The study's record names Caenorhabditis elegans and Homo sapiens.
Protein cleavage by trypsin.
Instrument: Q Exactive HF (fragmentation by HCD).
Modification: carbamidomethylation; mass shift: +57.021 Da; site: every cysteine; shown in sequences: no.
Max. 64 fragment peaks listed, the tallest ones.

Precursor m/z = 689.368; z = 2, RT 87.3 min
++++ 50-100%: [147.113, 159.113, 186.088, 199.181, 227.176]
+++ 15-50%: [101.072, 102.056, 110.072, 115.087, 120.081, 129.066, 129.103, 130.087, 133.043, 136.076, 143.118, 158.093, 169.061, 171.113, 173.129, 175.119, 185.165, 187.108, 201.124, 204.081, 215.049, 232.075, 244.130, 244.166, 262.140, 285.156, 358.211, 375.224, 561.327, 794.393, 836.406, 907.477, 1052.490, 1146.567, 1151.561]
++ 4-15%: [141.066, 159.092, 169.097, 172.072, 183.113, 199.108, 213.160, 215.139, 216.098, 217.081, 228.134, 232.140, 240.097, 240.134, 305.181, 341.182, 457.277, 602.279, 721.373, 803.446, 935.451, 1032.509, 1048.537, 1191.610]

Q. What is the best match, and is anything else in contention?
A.
- LLVSEDTYVNPK (99%)

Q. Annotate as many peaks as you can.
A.
102.056 → immonium E
129.103 → y(1)-H2O
130.087 → y(1)-NH3
136.076 → immonium Y
147.113 → y(1)
199.181 → a(2)
227.176 → b(2)
244.166 → y(2)
341.182 → y(3)-NH3
358.211 → y(3)
457.277 → y(4)
1052.490 → y(9)
1151.561 → y(10)

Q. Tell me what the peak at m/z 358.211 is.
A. mz=358.211; ion=y(3); description=the last 3 residues (NPK), charge 1+

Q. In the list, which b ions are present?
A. b2.

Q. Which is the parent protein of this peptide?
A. F-box domain-containing protein (fbxl-2, A0ACB1F2I9, Caenorhabditis elegans), residues 352 to 363; it is shared, with other genes numbering 1.

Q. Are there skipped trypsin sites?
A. None were missed.